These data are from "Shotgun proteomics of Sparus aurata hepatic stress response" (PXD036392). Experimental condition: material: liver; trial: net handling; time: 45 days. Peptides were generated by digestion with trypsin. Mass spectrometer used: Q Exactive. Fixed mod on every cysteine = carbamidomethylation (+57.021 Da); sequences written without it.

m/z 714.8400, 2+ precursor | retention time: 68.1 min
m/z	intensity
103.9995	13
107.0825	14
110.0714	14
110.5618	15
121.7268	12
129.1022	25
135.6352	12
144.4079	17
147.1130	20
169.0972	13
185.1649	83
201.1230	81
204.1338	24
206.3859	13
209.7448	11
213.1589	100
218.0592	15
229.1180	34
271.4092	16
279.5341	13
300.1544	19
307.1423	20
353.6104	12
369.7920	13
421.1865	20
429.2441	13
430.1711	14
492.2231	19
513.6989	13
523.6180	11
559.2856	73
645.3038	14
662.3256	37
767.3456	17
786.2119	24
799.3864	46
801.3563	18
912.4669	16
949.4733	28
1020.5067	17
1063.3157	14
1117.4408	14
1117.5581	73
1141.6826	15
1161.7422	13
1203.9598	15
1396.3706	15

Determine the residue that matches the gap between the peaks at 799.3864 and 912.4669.
Difference 113.0805, in line with leucine or isoleucine (L/I) (residue mass 113.0841).

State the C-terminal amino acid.
Lysine, written K.

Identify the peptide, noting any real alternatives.
  DLAGCIHGLANCK - near certain

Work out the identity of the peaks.
H immonium (110.07), y1-H2O (129.10), y1 (147.11), a2 (201.12), b2 (229.12), b3 (300.15), y2 (307.14), y3 (421.19), y4 (492.22), y6-NH3 (645.30), y6 (662.33), b7 (767.35), y7 (799.39), y8 (912.47)

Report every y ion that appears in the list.
y1, y2, y3, y4, y6, y7 and y8.

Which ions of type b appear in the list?
b2, b3 and b7.

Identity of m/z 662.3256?
That peak, m/z 662.3256, is y6: the last 6 residues (GLANCK), charge 1+.

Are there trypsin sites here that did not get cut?
No site was missed.